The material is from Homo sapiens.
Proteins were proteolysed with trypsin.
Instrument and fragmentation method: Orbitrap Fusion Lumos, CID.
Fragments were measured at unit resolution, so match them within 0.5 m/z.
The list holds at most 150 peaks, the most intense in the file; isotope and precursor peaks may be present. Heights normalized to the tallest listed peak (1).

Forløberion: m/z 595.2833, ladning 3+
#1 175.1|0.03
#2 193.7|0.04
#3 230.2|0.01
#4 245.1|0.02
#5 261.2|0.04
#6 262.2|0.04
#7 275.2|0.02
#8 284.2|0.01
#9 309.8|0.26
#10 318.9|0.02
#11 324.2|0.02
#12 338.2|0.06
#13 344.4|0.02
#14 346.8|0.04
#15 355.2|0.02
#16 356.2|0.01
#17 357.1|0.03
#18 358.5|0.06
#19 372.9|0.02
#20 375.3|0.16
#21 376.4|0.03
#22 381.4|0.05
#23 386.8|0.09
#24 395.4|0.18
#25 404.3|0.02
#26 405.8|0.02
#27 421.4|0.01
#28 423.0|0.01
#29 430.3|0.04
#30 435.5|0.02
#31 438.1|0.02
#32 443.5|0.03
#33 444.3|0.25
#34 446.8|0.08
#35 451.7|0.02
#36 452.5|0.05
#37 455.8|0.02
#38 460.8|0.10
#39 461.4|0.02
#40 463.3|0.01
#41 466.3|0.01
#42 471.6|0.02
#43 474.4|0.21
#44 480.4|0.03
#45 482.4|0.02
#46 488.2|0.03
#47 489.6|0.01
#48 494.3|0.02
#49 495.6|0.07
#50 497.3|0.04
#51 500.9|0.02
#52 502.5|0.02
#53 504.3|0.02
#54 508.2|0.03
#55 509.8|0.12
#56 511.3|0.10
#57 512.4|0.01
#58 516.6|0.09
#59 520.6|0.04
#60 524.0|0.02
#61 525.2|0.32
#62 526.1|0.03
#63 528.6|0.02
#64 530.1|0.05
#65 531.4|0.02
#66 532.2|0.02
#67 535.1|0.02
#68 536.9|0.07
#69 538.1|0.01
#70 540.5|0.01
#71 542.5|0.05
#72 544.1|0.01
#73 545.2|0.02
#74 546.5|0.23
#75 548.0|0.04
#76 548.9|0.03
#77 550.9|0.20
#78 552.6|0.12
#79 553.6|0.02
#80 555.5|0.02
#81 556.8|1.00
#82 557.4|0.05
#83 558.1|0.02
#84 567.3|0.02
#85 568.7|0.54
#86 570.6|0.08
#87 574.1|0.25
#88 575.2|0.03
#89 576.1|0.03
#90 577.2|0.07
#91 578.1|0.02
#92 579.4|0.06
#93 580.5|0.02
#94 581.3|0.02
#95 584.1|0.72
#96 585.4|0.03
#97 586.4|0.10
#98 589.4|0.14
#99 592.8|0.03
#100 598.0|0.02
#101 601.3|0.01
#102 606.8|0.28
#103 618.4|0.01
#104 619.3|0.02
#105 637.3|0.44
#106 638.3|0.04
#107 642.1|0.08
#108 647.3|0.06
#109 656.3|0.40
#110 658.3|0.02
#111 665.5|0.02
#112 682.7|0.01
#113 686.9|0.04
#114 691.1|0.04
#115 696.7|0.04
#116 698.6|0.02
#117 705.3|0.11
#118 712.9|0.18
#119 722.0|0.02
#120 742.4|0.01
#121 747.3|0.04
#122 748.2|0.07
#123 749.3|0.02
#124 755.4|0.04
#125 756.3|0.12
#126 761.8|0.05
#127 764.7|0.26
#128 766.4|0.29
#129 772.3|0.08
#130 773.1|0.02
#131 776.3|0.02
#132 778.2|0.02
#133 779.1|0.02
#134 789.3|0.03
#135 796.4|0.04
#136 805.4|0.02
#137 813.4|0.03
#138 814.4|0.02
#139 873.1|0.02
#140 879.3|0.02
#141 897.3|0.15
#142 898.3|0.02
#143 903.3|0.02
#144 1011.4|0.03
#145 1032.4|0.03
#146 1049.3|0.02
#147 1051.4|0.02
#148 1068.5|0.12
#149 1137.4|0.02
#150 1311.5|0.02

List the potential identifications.
[+229.1629]-RYS[+79.9663]GNMEYVISR (99%)

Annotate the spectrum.
175.1 y1, 375.3 y3, 474.4 y4, 637.3 y5, 766.4 y6, 897.3 y7, 1011.4 y8, 1068.5 y9, 444.3 b5++, 509.8 b6++, 574.1 b7++, 705.3 b9++, 309.8 b3-H3PO4++, 755.4 b4-H2O, 338.2 b4-H3PO4++, 395.4 b5-H3PO4++, 460.8 b6-H3PO4++, 525.2 b7-H3PO4++, 606.8 b8-H3PO4++, 712.9 b10-H3PO4++, 656.3 b8++ or b9-H3PO4++, 756.3 b4-NH3 or b11-H3PO4++, 589.4 parent-H2O+++, 376.4 y3 iso1, 638.3 y5 iso1, 898.3 y7 iso1

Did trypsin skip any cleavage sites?
The peptide has 1, after R1.

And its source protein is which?
Serine/threonine-protein kinase LATS1 (LATS1, O95835), residues 276 to 287.